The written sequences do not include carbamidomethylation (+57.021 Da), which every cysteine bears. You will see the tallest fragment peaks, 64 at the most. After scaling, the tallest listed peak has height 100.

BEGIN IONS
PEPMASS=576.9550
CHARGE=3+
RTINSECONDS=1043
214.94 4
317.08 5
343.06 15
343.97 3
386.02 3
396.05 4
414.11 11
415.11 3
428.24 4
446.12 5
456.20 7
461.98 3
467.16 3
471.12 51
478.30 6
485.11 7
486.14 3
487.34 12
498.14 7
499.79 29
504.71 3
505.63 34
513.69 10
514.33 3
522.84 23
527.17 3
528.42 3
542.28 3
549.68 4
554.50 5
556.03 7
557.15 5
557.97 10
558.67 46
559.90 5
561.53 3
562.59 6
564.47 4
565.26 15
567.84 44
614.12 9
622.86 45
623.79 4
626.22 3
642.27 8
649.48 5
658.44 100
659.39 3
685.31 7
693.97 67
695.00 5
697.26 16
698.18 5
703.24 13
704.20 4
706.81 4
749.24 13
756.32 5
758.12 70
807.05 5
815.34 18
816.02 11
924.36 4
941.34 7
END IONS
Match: VDQAAEAAKAAQEEAAR (0.99)
Formula: C70H117N23O28
Mass error: -0.4 ppm
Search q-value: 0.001
Source protein: Major outer membrane lipoprotein Lpp (lpp, Q9KNA6)
Position in protein: 89-105
Species: Vibrio cholerae
Neutral mass: 1727.843 Da
Order not shown by the fragments: K9-A11, Q12-E13, A15-R17
Marked peaks:
| m/z | ion |
|---|---|
| 317.08 | y3 |
| 446.12 | y4 |
| 703.24 | y6 |
| 487.34 | y9(2+) |
| 522.84 | y10(2+) |
| 558.67 | y11(2+) |
| 622.86 | y12(2+) |
| 658.44 | y13(2+) |
| 693.97 | y14(2+) |
| 758.12 | y15(2+) |
| 505.63 | y15(3+) |
| 815.34 | y16(2+) |
| 214.94 | b2 |
| 343.06 | b3 |
| 414.11 | b4 |
| 485.11 | b5 |
| 614.12 | b6 |
| 642.27 | b13(2+) |
| 706.81 | b14(2+) |
| 467.16 | b5-H2O |
| 513.69 | b11(2+) or y10-H2O(2+) |
| 749.24 | y15-NH3(2+) or y15-H2O(2+) |
| 415.11 | b4 isotope |
| 704.20 | y6 isotope |

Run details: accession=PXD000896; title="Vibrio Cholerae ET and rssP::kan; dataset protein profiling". organism=Vibrio cholerae. Pooled culture supernatants (20 µg protein) run on 10% Bis-Tris gel, cut into ten segments, reduced, alkylated, trypsin-digested; nanoLC-MS/MS on NanoAcquity with LTQ Orbitrap Velos, data-dependent top-15 acquisition. Sample details: strain: N16961 (El Tor O1); material: culture supernatant; genotype: wild type; medium: LB broth; fraction: gel segment 10. Cleavage enzyme: trypsin. Recorded on LTQ Orbitrap Velos. Fragment masses are of low resolution, good to about 0.5 m/z.